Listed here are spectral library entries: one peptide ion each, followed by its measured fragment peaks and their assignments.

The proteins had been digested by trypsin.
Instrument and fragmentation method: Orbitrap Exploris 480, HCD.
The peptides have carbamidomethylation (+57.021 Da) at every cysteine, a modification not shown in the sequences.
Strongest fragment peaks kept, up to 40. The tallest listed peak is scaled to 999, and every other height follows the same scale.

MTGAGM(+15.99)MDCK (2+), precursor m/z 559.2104
104.053	211	immonium M
129.102	435	y1-H2O
130.086	118	y1-NH3
143.118	214	?
147.112	221	y1
160.079	195	?
171.112	130	?
183.112	109	?
199.107	157	?
201.123	268	?
204.134	303	?
205.100	166	a2
227.102	418	?
233.095	88	b2
249.090	94	?
260.196	121	?
307.143	218	y2
315.166	519	?
333.176	999	?
356.145	709	?
413.165	253	?
431.176	265	?
444.208	126	?
462.219	300	?
472.203	89	?
523.251	151	?
531.271	102	?
541.261	487	?
553.210	94	y4
679.357	182	?
702.389	151	?
741.263	122	?
757.258	109	?
821.328	137	y8-CH4SO
856.398	158	?
857.399	256	?
859.461	95	?
869.329	159	?
885.322	227	y8
986.367	104	y9
Confidence: 0.85
Other possibilities: M(+15.99)TGAGMMDCK 0.10

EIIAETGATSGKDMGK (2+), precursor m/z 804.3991
129.102	31	y1-H2O
136.075	34	?
175.118	41	?
204.134	34	y2
215.138	101	a2
243.133	166	b2
314.170	30	int. IAE
335.174	39	y3
338.207	44	b3-H2O
356.217	64	b3
393.191	51	?
401.213	61	?
427.256	38	b4
597.334	99	?
626.794	72	y13++
635.319	27	y6
683.337	108	y14++
684.362	39	?
714.399	40	?
722.346	36	y7
739.873	30	y15++
740.362	33	?
741.424	999	?
771.879	33	?
786.394	35	?
787.406	40	?
795.394	133	p-H2O++
814.921	76	?
815.421	85	?
823.396	58	y8
894.434	37	y9
920.965	28	?
951.454	134	y10
1013.503	29	?
1052.502	162	y11
1163.543	24	y12-H2O
1181.542	113	y12
1183.564	26	?
1252.583	152	y13
1365.676	46	y14
Confidence: 0.99

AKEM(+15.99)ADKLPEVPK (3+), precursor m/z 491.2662
102.055	102	immonium E
110.071	158	?
113.071	71	?
120.081	86	?
129.102	999	y1-H2O
130.087	73	y1-NH3
131.081	135	?
136.076	145	?
141.066	58	?
147.113	175	y1
159.076	90	?
175.119	73	?
200.139	96	b2
226.154	94	y2-H2O
227.102	102	?
244.165	503	y2
285.133	58	?
285.167	257	y5++
326.171	94	int. PEV
343.234	71	y3
408.190	121	?
414.177	75	?
420.234	52	?
438.236	119	?
443.227	75	b8-H2O++
452.230	140	b8++
458.759	67	?
459.260	305	?
469.932	56	p-CH4SO+++
486.247	83	?
569.329	449	y5
571.327	61	?
614.813	55	b11++
636.827	105	y11++
649.796	55	?
658.809	69	?
662.279	81	b6
790.376	125	b7
839.442	112	?
903.440	204	?
Confidence: 0.99